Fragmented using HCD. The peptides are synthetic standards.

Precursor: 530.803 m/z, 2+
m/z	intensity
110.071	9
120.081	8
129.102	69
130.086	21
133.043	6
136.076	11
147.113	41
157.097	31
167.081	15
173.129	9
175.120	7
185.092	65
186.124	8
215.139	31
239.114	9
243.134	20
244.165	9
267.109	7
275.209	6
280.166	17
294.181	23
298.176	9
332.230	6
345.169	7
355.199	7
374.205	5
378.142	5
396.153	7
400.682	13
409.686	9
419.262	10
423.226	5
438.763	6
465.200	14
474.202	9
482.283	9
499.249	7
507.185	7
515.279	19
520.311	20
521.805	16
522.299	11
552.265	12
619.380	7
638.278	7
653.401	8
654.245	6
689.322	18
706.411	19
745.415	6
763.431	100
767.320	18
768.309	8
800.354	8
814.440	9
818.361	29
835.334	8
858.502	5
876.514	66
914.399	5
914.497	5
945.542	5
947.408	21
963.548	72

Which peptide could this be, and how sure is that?
PSIGSVTSGKK (firm, 99%)

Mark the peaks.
{"y1-H2O": 129.102, "y1-NH3": 130.086, "y1": 147.113, "a2": 157.097, "b2-H2O": 167.081, "b2": 185.092, "GK internal": 186.124, "y2": 275.209, "b3-H2O": 280.166, "b3": 298.176, "y3": 332.230, "b4": 355.199, "TSGK internal": 374.205, "y4": 419.262, "y9 2+": 438.763, "y10 2+": 482.283, "y5": 520.311, "precursor-H2O 2+": 521.805, "y6": 619.380, "y7": 706.411, "y8-H2O": 745.415, "y8": 763.431, "y9-H2O": 858.502, "y9": 876.514, "b10": 914.497, "y10-H2O": 945.542, "y10": 963.548}